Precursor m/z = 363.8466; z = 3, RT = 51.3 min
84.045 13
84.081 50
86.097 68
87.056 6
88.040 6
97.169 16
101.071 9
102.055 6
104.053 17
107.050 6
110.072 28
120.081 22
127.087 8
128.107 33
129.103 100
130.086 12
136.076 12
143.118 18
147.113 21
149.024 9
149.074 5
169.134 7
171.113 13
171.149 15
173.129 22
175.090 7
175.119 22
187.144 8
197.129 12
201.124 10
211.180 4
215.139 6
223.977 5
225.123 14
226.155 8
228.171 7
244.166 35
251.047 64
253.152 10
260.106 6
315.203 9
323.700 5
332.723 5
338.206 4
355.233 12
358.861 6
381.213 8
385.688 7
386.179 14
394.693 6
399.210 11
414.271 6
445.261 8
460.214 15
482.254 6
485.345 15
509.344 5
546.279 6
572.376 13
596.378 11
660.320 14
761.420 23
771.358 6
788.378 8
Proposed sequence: VAMQNFSHR
Reliability: confident
Mods: none
Molecular formula: C46H72N16O13S
Error: -0.5 ppm
Share of listed intensity explained: 24%
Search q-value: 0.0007
Order not fixed by the main ion series: V1-A2, S7-H8
Assignments:
84.045  Q-NH3 immonium
87.056  N immonium
101.071  Q immonium
104.053  M immonium
110.072  H immonium
120.081  F immonium
143.118  a2
171.113  b2
175.119  y1
385.688  y6-H2O++
386.179  y6-NH3++
394.693  y6++
399.210  y3
460.214  y7++
546.279  y4
660.320  y5
771.358  y6-NH3
788.378  y6

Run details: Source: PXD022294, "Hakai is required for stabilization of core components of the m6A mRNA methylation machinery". The analysed material came from Drosophila melanogaster. Experimental condition: strain: S2R+; material: cells; genotype: control knockdown (lacZ dsRNA). Protein cleavage by trypsin. Setup: Q Exactive Plus, HCD.